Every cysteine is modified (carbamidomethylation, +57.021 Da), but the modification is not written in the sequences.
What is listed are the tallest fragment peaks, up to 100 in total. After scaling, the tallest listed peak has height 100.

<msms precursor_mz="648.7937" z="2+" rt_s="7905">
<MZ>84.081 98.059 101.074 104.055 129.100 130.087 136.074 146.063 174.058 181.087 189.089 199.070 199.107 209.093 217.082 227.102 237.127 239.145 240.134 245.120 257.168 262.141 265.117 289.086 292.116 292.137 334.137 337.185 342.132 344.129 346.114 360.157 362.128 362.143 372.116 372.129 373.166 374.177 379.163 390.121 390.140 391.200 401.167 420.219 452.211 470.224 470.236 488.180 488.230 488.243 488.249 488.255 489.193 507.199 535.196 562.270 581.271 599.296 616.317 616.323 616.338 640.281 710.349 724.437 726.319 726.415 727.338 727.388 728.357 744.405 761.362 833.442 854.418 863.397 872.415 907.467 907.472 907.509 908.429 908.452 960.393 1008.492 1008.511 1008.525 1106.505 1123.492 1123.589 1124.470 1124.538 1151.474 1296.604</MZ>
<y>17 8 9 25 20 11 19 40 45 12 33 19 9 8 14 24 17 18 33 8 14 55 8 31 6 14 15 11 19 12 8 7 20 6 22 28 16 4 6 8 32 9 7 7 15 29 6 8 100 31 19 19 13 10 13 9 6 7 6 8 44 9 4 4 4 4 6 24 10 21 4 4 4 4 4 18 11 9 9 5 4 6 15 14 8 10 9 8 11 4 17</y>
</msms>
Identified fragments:
84.081	imm(K-NH3)
101.074	imm(Q)
104.055	imm(M)
129.100	y1-H2O+
130.087	y1-NH3+
136.074	imm(Y)
146.063	a1+
174.058	b1+
189.089	int DT-CO
199.070	int DT-H2O
199.107	int PE-CO
209.093	int PE-H2O
217.082	int DT
227.102	int PE
237.127	int TY-CO
245.120	y2-NH3+
262.141	y2+
265.117	int TY
289.086	b2+
342.132	int PED
362.143	a3+
372.116	b3-H2O+
373.166	y3-H2O+
390.140	b3+
420.219	int YQK
470.224	y4-H2O+
488.230	y4+
535.196	b4-H2O+
562.270	y9++
599.296	y5-NH3+
616.323	y5+
640.281	precursor-NH3++
727.338	y6-NH3+
744.405	y6+
907.467	y7+
1008.492	y8+
1106.505	y9-NH3+
1123.492	y9+
Best hit: [+42.0106]-MDTYQKPEDK [confident, 99%]
Calculated monoisotopic mass: 1295.5704 Da
Matched intensity: 56%
Bonds covered: 7 of 9
Source protein: transketolase (tktl2.L, Q9I8J7)
Taxon: Xenopus laevis
Observed mass: 1295.573 Da

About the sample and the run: Sample origin: Xenopus laevis. Proteolysis was carried out with trypsin.